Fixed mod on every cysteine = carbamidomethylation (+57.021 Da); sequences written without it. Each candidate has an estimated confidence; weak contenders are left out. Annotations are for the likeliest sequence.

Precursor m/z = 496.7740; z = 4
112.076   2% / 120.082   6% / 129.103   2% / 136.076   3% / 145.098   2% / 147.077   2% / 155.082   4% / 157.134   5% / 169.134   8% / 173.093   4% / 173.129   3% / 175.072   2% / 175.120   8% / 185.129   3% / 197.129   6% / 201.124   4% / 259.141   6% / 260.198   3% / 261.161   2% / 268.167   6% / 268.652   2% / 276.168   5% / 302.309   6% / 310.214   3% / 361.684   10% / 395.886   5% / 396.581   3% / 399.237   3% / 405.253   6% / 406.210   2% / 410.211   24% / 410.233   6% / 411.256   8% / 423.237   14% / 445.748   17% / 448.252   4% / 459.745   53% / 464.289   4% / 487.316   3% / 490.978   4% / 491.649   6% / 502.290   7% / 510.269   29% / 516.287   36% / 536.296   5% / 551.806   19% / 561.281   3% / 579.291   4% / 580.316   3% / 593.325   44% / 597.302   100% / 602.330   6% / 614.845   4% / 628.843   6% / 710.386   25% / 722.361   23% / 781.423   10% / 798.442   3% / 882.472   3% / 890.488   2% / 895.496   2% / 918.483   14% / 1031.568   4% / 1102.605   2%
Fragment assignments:
175.120 → y1 +R
276.168 → y2 +T
423.237 → y3 +F
510.269 → y4 +S
597.302 → y5 +S
710.386 → y6 +I
781.423 → y7 +A
882.472 → y8 +T
399.237 → b3 +RLE
536.296 → b4 +H
268.652 → b4++
722.361 → b6 +GE
361.684 → b6++
410.211 → b7++ +P
918.483 → b8 +V
459.745 → b8++
1031.568 → b9 +L
516.287 → b9++
1102.605 → b10 +A
551.806 → b10++
602.330 → b11++ +T
259.141 → y2-NH3
406.210 → y3-NH3
579.291 → y5-H2O
628.843 → b12-H2O++
890.488 → a8
145.098 → internal AT-CO
147.077 → internal SS-CO
155.082 → internal AT-H2O
157.134 → internal LA-CO
169.134 → internal PV-CO
173.093 → internal AT
173.129 → internal IS-CO
175.072 → internal SS
185.129 → internal LA
197.129 → internal PV
201.124 → internal IS
310.214 → internal PVL
120.082 → immonium F
Putative peptide: RLEHGEPVLATAISSFTR - confident, 99%
PTMs: none
Chemical formula: C87H142N26O27
Precursor error: +6.6 ppm
Observed mass: 1983.067 Da
Residues the ladder does not order: R1-E3, G5-E6

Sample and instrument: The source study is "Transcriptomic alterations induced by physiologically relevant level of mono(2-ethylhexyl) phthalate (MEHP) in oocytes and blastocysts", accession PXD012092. This one is from Bos taurus. The study tests whether a physiologically relevant residual level of MEHP (20 nM) during in vitro maturation of bovine oocytes alters the oocytes and the blastocysts derived from them. The oocytes were matured with or without MEHP for 22 h, and a feasibility proteomic comparison was made on pools of 200 mature oocytes per group (control and MEHP). The sample: material: in vitro matured oocytes (pool of 200). Digestion enzyme: trypsin. The spectra were recorded on Q Exactive.